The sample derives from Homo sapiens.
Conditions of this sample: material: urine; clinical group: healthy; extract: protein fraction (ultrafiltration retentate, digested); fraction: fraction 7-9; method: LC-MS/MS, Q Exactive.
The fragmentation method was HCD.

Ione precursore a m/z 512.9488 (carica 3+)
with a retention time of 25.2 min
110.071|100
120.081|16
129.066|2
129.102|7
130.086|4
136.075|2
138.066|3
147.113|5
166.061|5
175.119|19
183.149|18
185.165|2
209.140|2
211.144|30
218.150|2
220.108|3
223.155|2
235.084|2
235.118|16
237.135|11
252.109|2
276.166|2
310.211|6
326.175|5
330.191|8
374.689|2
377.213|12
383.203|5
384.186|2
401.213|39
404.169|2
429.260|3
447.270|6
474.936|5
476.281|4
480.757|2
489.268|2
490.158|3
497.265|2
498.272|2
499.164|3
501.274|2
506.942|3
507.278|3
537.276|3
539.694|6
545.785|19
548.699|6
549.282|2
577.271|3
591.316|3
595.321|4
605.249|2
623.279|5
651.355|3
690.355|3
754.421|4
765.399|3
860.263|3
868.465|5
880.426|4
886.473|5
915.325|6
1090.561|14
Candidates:
1) HPLVPLDNHIPER 99%
Matched intensity: 69% | Cleavages seen: 8 of 12 | Protein match: Syndecan-4 (SDC4, P31431) | Measured neutral mass: 1535.825 Da | Stretches of unproven order: H1-P2, P5-L6, H9-I10, P11-E12
Identified fragments: y1 175.119; y3 401.213; y5 651.355; y6 765.399; y6++ 383.203; y7 880.426; y9 1090.561; y9++ 545.785; y10++ 595.321; b2 235.118; b4 447.270; b8 886.473; y3-NH3 384.186; y6-NH3++ 374.689; y9-NH3++ 537.276; b3-H2O 330.191; b4-H2O 429.260; b7-H2O 754.421; b8-H2O 868.465; prec-H2O+++ 506.942; PL-CO internal 183.149; PL internal 211.144; NH internal 252.109; PLV internal 310.211; PLDNH internal 577.271; PLDNHI internal 690.355; Imm-H 110.071; prec-H2O+++ 13C 507.278